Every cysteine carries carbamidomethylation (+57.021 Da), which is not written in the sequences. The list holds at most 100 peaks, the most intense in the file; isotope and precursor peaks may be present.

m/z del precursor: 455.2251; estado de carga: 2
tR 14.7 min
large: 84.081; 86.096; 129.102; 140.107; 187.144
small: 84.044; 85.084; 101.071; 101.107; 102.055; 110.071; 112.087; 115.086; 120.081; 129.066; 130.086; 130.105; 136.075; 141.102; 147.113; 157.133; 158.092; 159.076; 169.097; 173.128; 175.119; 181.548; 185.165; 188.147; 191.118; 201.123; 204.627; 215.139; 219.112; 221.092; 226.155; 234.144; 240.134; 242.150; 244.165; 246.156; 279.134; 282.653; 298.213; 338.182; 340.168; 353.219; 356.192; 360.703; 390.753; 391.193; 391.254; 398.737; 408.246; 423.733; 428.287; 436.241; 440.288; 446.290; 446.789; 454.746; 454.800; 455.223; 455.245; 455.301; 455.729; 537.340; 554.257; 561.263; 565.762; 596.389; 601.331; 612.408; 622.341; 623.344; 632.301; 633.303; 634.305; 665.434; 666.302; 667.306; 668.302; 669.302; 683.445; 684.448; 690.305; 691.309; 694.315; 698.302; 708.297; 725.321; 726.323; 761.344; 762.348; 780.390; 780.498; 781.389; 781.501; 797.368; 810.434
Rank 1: KNYEEAR (confidence 0.55)
Precursor neutral mass: 908.436 Da
Assigned peaks:
ion	m/z
Imm-E-H2O	84.04
Imm-K-NH3	84.08
Imm-K-NH3 isotope	85.08
a1	101.11
Imm-E	102.06
Imm-R-NH3	112.09
Imm-Y	136.08
y1-NH3	158.09
y1	175.12
y2	246.16
p++	455.22
y5	667.31

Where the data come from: The study's record names Escherichia coli and Homo sapiens. Sample details: strain: A549; material: cells; treatment: no fixation; dose: 1 mM labeling reagent; time: 30 min labeling; medium: Ham's F-12K with 10% FBS. Proteins were proteolysed with trypsin. The peptide ions were fragmented by HCD; the mass spectrometer was Orbitrap Eclipse.